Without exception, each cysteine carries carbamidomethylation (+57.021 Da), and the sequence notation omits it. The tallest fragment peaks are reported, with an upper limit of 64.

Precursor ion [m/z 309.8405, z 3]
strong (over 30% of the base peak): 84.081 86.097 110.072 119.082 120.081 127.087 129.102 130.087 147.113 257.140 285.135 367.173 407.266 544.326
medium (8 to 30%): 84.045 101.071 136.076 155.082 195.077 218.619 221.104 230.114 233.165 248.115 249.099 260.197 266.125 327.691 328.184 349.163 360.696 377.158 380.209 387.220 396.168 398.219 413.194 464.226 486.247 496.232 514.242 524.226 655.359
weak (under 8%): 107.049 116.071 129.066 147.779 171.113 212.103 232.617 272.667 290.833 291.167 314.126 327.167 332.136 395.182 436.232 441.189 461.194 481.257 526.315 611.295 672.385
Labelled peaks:
147.11	y1 +K
260.20	y2 +I
407.27	y3 +F
129.10	b2++ +KK
130.09	y1-NH3
327.17	y5-H2O++
84.08	immonium K-NH3
86.10	immonium L/I
120.08	immonium F
Call: KKPS(ph)FIK
Match probability: 98%
Not ruled out: none found
Calculated monoisotopic mass: 926.4991 Da | Mass error: +0.7 ppm | Explained intensity: 37% | Bond coverage: 4 of 6 | Measured neutral mass: 926.500 Da

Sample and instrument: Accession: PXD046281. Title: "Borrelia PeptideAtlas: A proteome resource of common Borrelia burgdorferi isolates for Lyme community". Origin (species): Borreliella burgdorferi. Sample conditions: run type: fraction series; strain: B31-5A4; extract: total proteome, high pH reversed-phase fractionation; fraction: fraction 10.